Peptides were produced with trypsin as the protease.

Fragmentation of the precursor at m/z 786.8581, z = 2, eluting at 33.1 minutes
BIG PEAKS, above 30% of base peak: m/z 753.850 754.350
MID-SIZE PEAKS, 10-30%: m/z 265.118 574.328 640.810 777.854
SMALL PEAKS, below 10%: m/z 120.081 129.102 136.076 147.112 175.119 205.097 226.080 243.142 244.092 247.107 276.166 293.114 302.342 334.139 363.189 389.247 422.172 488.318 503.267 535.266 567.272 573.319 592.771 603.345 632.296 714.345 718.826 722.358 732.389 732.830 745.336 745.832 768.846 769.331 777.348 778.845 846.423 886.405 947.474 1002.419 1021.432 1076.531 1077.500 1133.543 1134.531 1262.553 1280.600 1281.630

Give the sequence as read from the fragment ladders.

From precursor m/z 786.8581 and charge 2+, the neutral mass comes to 1571.702 Da.

Series: y; read from: C-terminus; start: water plus a proton (19.018):
y1 147.112: +128.094 = K
y3 389.247: +242.135 = a gap, perhaps E + L/I, or K + N
y4 488.318: +99.071 = V
y5 603.345: +115.027 = D
y6 732.389: +129.044 = E
y7 846.423: +114.034 = N
y8 947.474: +101.051 = T
y9 1076.531: +129.057 = E
y10 1133.543: +57.012 = G
y11 1280.600: +147.057 = F
Taking the last y ion from MH+ leaves 292.11 = a gap, perhaps E + Y

Putting the steps together: <292.11>FGETNEDV<242.135>K. This is not a full sequence.

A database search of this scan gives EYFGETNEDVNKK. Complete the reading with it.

292.11 = EY (calculated 292.106)
242.135 = NK (calculated 242.138)
Total: 1571.710 Da calculated, 1571.702 Da from the precursor.

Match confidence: 0.90
Labelled peaks:
777.85 prec-H2O++
265.12 a2
640.81 y11++
129.10 y1-H2O
120.08 F immonium
947.47 y8
1133.54 y10
293.11 b2
1280.60 y11
147.11 y1
488.32 y4
846.42 y7
389.25 y3
1076.53 y9
136.08 Y immonium
603.35 y5
422.17 b3-H2O
567.27 y10++
334.14 int(FGE)
732.39 y6
632.30 y11-NH3++